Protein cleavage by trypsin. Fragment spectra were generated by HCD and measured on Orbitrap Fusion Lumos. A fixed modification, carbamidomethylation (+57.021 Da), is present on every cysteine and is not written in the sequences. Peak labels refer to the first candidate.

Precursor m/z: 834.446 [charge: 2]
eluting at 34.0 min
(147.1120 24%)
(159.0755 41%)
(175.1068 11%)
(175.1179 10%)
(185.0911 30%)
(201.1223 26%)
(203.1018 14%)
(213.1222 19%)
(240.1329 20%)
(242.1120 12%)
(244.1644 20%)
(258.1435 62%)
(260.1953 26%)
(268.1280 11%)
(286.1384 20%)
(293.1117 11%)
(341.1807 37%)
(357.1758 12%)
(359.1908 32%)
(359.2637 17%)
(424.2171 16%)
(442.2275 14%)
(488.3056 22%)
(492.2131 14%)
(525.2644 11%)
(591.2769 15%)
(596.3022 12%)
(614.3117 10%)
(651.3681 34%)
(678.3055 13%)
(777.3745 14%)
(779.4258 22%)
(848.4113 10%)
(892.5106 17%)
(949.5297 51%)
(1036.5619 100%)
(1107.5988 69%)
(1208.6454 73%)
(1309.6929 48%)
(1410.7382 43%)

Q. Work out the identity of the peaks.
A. y1 +K at 147.11, y2 +L at 260.20, y3 +V at 359.26, y4 +E at 488.31, y5 +Y at 651.37, y6 +Q at 779.43, y7 +L at 892.51, y8 +G at 949.53, y9 +S at 1036.56, y10 +A at 1107.60, y11 +T at 1208.65, y12 +T at 1309.69, y13 +T at 1410.74, b2 +TG at 159.08, b3 +V at 258.14, b4 +T at 359.19, b3-H2O at 240.13, b4-H2O at 341.18, b5-H2O at 442.23, b7-H2O at 614.31, int TT-CO at 175.11, int TT-H2O at 185.09, int VT at 201.12, int TT at 203.10, int YE at 293.11

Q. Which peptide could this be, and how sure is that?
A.
1. TGVTTTASGLQYEVLK [secure]

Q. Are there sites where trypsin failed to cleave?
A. No.

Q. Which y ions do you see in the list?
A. y1, y2, y3, y4, y5, y6, y7, y8, y9, y10, y11, y12 and y13.